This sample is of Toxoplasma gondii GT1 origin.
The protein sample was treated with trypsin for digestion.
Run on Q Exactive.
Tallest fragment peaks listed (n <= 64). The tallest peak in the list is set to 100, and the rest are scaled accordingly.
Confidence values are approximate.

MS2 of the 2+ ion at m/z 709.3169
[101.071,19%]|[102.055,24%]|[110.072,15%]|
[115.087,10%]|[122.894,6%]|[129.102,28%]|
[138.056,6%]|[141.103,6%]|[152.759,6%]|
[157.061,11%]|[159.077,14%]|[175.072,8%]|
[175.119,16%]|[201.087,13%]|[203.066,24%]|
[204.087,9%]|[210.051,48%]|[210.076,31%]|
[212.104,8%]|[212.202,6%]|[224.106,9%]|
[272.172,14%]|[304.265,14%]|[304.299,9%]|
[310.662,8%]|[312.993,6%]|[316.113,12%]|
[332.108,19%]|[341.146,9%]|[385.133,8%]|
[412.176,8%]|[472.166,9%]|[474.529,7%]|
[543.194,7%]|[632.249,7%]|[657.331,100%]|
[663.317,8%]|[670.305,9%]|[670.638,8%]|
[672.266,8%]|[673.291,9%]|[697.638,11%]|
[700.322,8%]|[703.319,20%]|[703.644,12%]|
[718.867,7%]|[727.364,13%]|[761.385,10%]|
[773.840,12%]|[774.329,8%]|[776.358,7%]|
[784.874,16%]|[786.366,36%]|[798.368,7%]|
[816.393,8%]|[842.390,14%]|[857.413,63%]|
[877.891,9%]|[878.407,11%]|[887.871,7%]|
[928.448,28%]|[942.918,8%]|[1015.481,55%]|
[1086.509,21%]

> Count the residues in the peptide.
A total of 14 residues.

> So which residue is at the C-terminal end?
Arginine, symbol R.

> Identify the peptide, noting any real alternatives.
SDEASAAEPQGEAR
Probability correct: 0.99

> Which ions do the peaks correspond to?
immonium Q: 101.07
immonium E: 102.06
int. AS: 159.08
a2: 175.07
y1: 175.12
int. EA: 201.09
b2: 203.07
int. DEA: 316.11
b3: 332.11
b4-H2O: 385.13
b5-H2O: 472.17
b7: 632.25
y6: 657.33
y7: 786.37
y8: 857.41
y9: 928.45
y10: 1015.48
y11: 1086.51

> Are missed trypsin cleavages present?
The peptide contains none.

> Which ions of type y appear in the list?
y1, y6, y7, y8, y9, y10 and y11.